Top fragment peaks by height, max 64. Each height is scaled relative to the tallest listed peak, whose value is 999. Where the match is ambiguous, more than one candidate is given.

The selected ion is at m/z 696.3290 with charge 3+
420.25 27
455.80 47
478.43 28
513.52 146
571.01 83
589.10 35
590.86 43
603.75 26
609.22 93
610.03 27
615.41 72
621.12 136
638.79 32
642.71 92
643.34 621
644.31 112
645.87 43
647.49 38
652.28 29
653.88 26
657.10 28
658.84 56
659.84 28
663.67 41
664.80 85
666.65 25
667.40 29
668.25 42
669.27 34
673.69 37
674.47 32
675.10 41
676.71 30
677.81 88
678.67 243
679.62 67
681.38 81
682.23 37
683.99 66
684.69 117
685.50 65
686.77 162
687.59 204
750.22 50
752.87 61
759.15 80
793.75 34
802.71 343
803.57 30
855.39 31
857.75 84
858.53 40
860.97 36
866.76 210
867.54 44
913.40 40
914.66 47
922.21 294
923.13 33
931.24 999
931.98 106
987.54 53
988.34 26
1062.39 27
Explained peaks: 513.52 [y(8)²⁺], 571.01 [y(9)²⁺ +D], 802.71 [y(13)²⁺], 866.76 [y(14)²⁺ +Q], 931.24 [y(15)²⁺ +E], 621.12 [y(15)³⁺], 987.54 [y(16)²⁺ +L], 1062.39 [b(9)], 681.38 [b(6)-H2O], 682.23 [b(6)-H2O M+1]
Matches:
- LLEQSQTFDDRFESTDR (confidence 0.99)
Elemental formula: C88H135N25O34
Monoisotopic mass: 2085.9603 Da
Share of listed intensity explained: 35%
Bond coverage: 6 of 16
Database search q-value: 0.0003
Observed mass: 2085.965 Da

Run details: The study's record names Bathymodiolus thermophilus and Bathymodiolus azoricus. Experimental condition: material: gill tissue. The sample was digested using trypsin. The fragment scans are low resolution (about ±0.5 m/z).